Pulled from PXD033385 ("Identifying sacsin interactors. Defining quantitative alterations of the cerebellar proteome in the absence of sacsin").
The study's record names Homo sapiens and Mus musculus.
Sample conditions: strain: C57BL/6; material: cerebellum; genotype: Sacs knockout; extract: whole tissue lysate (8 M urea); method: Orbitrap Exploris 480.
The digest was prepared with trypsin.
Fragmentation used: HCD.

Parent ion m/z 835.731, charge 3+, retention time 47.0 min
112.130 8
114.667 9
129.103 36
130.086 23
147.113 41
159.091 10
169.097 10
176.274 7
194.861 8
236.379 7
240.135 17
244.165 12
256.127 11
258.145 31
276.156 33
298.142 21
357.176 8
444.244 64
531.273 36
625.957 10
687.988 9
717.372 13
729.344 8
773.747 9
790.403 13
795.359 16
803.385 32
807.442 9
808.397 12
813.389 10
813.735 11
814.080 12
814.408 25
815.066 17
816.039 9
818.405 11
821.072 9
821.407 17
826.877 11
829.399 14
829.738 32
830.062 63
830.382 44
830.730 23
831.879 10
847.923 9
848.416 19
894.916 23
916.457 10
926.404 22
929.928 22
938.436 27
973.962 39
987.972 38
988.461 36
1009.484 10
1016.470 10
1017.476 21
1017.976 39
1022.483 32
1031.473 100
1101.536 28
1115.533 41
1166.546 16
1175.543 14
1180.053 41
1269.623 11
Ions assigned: 147.113 [y1 +K] | 276.156 [y2 +E] | 444.244 [y4 +PA] | 531.273 [y5 +S] | 717.372 [y7 +SV] | 916.457 [y9 +AQ] | 790.403 [y14++] | 847.923 [y15++ +D] | 729.344 [y20+++] | 926.404 [b8] | 795.359 [b13++] | 894.916 [b15++ +AQ] | 938.436 [b16++ +S] | 987.972 [b17++ +V] | 1031.473 [b18++ +S] | 1115.533 [b20++ +PA] | 1180.053 [b21++ +E] | 129.103 [y1-H2O] | 130.086 [y1-NH3] | 258.145 [y2-H2O] | 1166.546 [y21-NH3++] | 929.928 [b16-NH3++] | 1022.483 [b18-H2O++] | 829.738 [precursor-H2O+++] | 830.062 [precursor-NH3+++] | 169.097 [int(PA)] | 298.142 [int(PAE)]
Top candidate: RYFGGTEDRLSC(cam)FAQSVSPAEK
Certainty: fairly high
Modifications: carbamidomethylation on C12 | Cleavages seen: 10 of 21 | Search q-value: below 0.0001 | Organism: Mus musculus | Precursor neutral mass: 2504.171 Da